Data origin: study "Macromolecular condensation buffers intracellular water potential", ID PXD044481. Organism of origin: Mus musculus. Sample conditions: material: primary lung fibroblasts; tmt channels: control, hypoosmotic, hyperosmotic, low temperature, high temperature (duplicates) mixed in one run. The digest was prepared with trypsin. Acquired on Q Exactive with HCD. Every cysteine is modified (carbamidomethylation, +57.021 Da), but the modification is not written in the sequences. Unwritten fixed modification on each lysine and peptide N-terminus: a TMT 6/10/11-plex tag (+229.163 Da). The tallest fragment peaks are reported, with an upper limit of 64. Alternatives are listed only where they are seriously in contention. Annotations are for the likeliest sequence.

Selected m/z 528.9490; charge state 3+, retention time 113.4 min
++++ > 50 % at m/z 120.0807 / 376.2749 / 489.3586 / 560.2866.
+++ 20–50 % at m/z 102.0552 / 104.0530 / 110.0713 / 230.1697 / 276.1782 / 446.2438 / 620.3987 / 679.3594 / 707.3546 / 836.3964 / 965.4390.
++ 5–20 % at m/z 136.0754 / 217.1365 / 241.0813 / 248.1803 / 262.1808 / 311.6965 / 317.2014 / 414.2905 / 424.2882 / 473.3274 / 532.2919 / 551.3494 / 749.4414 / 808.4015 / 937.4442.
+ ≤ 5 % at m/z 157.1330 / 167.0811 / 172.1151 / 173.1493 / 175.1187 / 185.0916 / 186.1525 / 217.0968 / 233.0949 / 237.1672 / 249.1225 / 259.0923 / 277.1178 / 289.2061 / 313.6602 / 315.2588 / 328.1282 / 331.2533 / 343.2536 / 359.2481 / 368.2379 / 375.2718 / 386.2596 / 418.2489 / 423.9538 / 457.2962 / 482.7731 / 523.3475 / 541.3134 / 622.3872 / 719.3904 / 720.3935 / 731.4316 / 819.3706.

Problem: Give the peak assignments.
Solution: 376.2749: y1, 489.3586: y2, 620.3987: y3, 749.4414: y4, 317.2014: b1, 446.2438: b2, 560.2866: b3, 707.3546: b4, 836.3964: b5, 965.4390: b6, 359.2481: y1-NH3, 731.4316: y4-H2O, 819.3706: b5-NH3, 289.2061: a1, 418.2489: a2, 532.2919: a3, 679.3594: a4, 808.4015: a5, 937.4442: a6, 241.0813: int. EE-H2O, 249.1225: int. FE-CO, 259.0923: int. EE, 277.1178: int. FE, 102.0552: E immonium, 104.0530: M immonium, 120.0807: F immonium, 230.1697: cleaved tag

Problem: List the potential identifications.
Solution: SENFEEMLK
P(correct): 0.99